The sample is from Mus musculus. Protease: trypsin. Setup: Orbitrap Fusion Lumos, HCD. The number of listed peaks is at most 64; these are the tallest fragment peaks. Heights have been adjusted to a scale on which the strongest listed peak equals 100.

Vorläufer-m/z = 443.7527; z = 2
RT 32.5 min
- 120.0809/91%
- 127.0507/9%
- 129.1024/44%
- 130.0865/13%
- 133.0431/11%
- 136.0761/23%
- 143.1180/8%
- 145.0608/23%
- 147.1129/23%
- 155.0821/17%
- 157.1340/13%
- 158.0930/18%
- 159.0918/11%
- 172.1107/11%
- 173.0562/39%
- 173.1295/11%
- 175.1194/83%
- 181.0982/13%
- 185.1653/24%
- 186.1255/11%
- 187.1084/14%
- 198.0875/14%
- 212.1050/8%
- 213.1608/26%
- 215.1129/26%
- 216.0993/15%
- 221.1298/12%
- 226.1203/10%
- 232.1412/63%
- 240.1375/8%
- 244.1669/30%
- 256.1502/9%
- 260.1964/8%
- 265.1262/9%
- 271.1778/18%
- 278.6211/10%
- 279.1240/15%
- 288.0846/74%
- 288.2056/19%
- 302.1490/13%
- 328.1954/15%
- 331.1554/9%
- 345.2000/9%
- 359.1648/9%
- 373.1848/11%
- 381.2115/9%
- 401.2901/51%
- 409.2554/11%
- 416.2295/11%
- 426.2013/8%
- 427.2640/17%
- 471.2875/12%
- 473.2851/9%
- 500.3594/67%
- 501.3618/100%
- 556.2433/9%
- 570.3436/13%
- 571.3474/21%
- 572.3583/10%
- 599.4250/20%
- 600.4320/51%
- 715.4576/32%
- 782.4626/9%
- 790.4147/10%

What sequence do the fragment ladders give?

The precursor, m/z 443.7527 with charge state 2+, has neutral mass 885.491 Da.

y series from the C-terminal end, starting value H2O + H+ (19.018):
y1 175.1194: +156.1016 = R
y2 288.2056: +113.0862 = L/I
y3 401.2901: +113.0845 = L/I
y4 500.3594: +99.0693 = V
y5 599.4250: +99.0656 = V
Taking the last y ion from MH+ leaves 287.07 = a gap, not read here

b series, N-terminal residue first, counted from a proton (1.007):
b2 173.0562: +172.0489 = perhaps D + G (order unknown)
b3 288.0846: +115.0284 = D

Together the steps give <172.0489>DVVLLR, with each open stretch written as its mass. Leu and Ile weigh the same, so both are written L.

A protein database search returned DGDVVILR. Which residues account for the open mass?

172.0489 = DG (calculated 172.048)
Its calculated mass is 885.492 Da, and the precursor gives 885.491.

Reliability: 99%
Identified fragments: 145.0608 a2+, 158.0930 y1-NH3+, 173.0562 b2+, 175.1194 y1+, 271.1778 y2-NH3+, 288.0846 b3+, 288.2056 y2+, 401.2901 y3+, 500.3594 y4+, 599.4250 y5+